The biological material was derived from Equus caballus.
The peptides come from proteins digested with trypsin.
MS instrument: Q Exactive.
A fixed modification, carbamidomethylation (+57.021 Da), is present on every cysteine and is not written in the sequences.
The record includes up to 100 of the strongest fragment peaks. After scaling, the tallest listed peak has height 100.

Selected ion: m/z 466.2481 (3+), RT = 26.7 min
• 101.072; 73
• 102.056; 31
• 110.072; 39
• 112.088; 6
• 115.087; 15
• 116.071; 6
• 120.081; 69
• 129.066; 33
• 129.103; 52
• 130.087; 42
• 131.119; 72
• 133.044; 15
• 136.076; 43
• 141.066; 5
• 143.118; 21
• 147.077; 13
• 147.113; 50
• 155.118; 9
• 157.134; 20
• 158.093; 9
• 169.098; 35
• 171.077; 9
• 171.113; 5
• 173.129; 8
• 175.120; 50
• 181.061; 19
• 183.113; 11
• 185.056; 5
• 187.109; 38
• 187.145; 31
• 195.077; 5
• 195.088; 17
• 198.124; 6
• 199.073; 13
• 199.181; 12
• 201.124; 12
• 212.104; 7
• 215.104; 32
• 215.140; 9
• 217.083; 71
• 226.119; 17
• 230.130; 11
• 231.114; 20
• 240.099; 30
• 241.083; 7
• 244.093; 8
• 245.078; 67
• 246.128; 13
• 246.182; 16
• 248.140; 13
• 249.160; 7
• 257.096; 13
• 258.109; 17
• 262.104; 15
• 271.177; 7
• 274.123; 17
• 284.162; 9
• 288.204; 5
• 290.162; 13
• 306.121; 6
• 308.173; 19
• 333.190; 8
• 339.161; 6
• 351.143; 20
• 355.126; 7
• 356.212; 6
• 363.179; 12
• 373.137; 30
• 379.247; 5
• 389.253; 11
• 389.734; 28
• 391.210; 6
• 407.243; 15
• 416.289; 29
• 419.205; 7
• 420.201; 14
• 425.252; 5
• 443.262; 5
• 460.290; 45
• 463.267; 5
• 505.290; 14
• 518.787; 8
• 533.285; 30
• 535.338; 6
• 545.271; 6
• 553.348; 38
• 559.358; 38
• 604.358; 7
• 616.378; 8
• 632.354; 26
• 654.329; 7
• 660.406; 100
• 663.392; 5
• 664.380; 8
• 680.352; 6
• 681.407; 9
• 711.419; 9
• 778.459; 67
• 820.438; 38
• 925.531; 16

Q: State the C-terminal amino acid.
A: Lysine, symbol K.

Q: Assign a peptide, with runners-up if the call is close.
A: VDEQFPQHGLVK
Estimated probability: 99%

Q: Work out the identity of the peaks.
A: 147.113 [y1] | 246.182 [y2] | 416.289 [y4] | 553.348 [y5] | 681.407 [y6] | 778.459 [y7] | 389.734 [y7²⁺] | 925.531 [y8] | 463.267 [y8²⁺] | 215.104 [b2] | 129.103 [y1-H2O] | 130.087 [y1-NH3] | 664.380 [y6-NH3] | 518.787 [y9-NH3²⁺] | 187.109 [a2] | 308.173 [internal HGL] | 355.126 [internal DEQ-H2O] | 363.179 [internal PQH] | 373.137 [internal DEQ] | 407.243 [internal HGLV] | 420.201 [internal PQHG] | 533.285 [internal PQHGL] | 632.354 [internal PQHGLV] | 101.072 [imm Q] | 102.056 [imm E] | 110.072 [imm H] | 120.081 [imm F]

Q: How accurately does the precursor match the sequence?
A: A theoretical m/z of 466.2455 puts the error at +5.6 ppm.

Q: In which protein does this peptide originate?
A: Immunoglobulin heavy constant epsilon (IGHE, A0A9L0S2W4), residues 160 to 171.